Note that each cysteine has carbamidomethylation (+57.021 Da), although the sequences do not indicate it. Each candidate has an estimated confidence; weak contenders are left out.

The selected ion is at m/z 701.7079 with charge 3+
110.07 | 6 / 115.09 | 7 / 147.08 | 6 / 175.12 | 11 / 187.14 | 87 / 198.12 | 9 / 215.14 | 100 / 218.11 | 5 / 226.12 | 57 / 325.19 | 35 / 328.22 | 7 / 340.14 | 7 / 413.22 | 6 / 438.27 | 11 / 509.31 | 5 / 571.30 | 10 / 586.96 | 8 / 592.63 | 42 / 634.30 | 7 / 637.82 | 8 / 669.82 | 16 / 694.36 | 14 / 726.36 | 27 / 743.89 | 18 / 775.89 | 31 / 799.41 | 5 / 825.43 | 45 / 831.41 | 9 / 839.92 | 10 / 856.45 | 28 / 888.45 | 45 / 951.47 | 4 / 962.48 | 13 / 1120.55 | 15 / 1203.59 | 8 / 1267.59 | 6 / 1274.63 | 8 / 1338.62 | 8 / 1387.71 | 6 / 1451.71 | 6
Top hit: TIIPQVLAM[Oxidation]GTHPNYLYR
How sure: 99%
Monoisotopic mass: 2102.0983 Da; Error: +1.7 ppm; Explained intensity: 93%; Bond coverage: 11 of 17; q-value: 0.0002; Source protein: Protein phosphatase 2A regulatory subunit A and related proteins (A0A0F7SH63); Organism: Phaffia rhodozyma; Measured neutral mass: 2102.102 Da; Residues whose order the peaks leave open: T1-I2, G10-T11, P13-Y17
Assignments: 175.12 y1, 825.43 y6, 413.22 y6^2, 962.48 y7, 1120.55 y9, 1267.59 y10, 634.30 y10^2, 1338.62 y11, 669.82 y11^2, 1451.71 y12, 726.36 y12^2, 775.89 y13^2, 839.92 y14^2, 888.45 y15^2, 592.63 y15^3, 215.14 b2, 328.22 b3, 1203.59 y10-CH4SO, 1274.63 y11-CH4SO, 637.82 y11-CH4SO^2, 1387.71 y12-CH4SO, 694.36 y12-CH4SO^2, 743.89 y13-CH4SO^2, 831.41 y14-NH3^2, 856.45 y15-CH4SO^2, 187.14 a2, 198.12 int PQ-CO, 226.12 int PQ, 325.19 int PQV, 438.27 int IPQV, 509.31 int PQVLA, 110.07 H immonium

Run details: The biological material was derived from Phaffia rhodozyma. The sample: strain: CBS 6938; genotype: wild type; material: cells; time: 12 h culture; extract: K-ε-GG ubiquitin remnant peptide enrichment. The proteins underwent trypsin digestion. Which instrument and fragmentation? Q Exactive HF-X and HCD.